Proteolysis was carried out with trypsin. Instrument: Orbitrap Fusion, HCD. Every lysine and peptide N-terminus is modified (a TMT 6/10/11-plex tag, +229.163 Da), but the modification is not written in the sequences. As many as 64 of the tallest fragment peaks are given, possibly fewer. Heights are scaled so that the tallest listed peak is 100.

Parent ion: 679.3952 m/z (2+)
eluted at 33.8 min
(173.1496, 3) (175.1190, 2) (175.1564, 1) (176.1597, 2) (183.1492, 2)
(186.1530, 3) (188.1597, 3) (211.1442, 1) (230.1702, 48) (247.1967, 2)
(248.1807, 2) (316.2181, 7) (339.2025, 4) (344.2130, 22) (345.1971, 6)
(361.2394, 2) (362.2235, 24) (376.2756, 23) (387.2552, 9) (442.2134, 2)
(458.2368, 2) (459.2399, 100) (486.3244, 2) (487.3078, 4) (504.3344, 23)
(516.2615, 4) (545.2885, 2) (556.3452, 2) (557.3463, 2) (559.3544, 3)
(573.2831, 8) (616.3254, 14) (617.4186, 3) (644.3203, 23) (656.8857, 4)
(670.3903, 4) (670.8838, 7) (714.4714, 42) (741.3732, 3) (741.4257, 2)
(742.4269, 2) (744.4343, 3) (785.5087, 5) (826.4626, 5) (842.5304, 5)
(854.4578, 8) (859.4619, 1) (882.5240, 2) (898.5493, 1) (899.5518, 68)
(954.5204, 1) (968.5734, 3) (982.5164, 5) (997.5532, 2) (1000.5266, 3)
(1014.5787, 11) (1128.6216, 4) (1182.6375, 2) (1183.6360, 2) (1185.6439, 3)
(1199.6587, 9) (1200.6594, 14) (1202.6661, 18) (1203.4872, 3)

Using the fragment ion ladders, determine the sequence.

The precursor at m/z 679.3952, charge 2+, has a neutral mass of 1356.776 Da.

The y series is read from the C-terminus and starts from water plus a proton (19.018):
y1 376.2756: +357.2578 = K(+229.16)
y2 504.3344: +128.0588 = Q
y3 617.4186: +113.0842 = L/I
y4 714.4714: +97.0528 = P
y5 785.5087: +71.0373 = A
y6 842.5304: +57.0217 = G
y7 899.5518: +57.0214 = G
y8 1014.5787: +115.0269 = D
Between the last y ion and the whole peptide (MH+): 343.20 = N with the terminal +229.16

Take a proton (1.007) as the start and read the b series from the N-terminus:
b1 344.2130: +343.2057 = N with the terminal +229.16
b2 459.2399: +115.0269 = D
b3 516.2615: +57.0216 = G
b4 573.2831: +57.0216 = G
b5 644.3203: +71.0372 = A
b6 741.3732: +97.0529 = P
b7 854.4578: +113.0846 = L/I
b8 982.5164: +128.0586 = Q
Delta mass, final b ion to full peptide (MH+ minus water): 357.26 = K(+229.16)

Result: NDGGAPIQK, 1356.777 Da (calculated). Caveat: nothing in these steps tells L from I.

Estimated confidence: 0.99
Ions assigned: [(183.1492, "int. PI-CO"), (211.1442, "int. PI"), (230.1702, "whole tag"), (316.2181, "a1"), (339.2025, "int. PIQ"), (344.2130, "b1"), (376.2756, "y1"), (442.2134, "b2-NH3"), (459.2399, "b2"), (486.3244, "y2-H2O"), (487.3078, "y2-NH3"), (504.3344, "y2"), (516.2615, "b3"), (545.2885, "a4"), (573.2831, "b4"), (616.3254, "a5"), (617.4186, "y3"), (644.3203, "b5"), (670.3903, "p-H2O^2+"), (670.8838, "p-NH3^2+"), (714.4714, "y4"), (741.3732, "b6"), (785.5087, "y5"), (826.4626, "a7"), (842.5304, "y6"), (854.4578, "b7"), (882.5240, "y7-NH3"), (899.5518, "y7"), (954.5204, "a8"), (982.5164, "b8"), (997.5532, "y8-NH3"), (1014.5787, "y8")]